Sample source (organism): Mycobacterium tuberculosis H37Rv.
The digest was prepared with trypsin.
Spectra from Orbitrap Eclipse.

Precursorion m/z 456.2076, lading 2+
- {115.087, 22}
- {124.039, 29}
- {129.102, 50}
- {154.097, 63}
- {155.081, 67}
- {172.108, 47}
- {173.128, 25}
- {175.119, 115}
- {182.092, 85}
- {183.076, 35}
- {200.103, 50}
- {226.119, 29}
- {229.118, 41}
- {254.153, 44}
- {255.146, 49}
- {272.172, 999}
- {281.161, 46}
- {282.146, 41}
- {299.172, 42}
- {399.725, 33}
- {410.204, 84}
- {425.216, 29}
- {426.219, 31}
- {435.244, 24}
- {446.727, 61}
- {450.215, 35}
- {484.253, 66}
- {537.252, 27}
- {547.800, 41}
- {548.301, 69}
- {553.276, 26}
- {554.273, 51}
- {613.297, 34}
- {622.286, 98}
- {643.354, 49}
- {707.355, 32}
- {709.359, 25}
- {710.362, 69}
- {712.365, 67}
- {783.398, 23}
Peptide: GM[Oxidation]GSLGAM[Oxidation]R
Posterior probability: 90%
Chemical formula: C34H62N12O13S2
Calculated monoisotopic mass: 910.4001 Da
Precursor mass error: +0.6 ppm
Explained intensity: 8%
Backbone bonds with an ion: 3 of 8
Protein's organism: Mycobacterium tuberculosis
Precursor neutral mass: 910.401 Da
Fragment assignments: 175.12 y1, 450.22 y4, 643.35 y7-64, 707.36 y7
Further peaks fit a co-eluting peptide: QAGVQYSR, charge 2, m/z 454.73; its peaks: 200.10 b2, 425.22 y3, 484.25 b5, 553.28 y4, 709.36 y6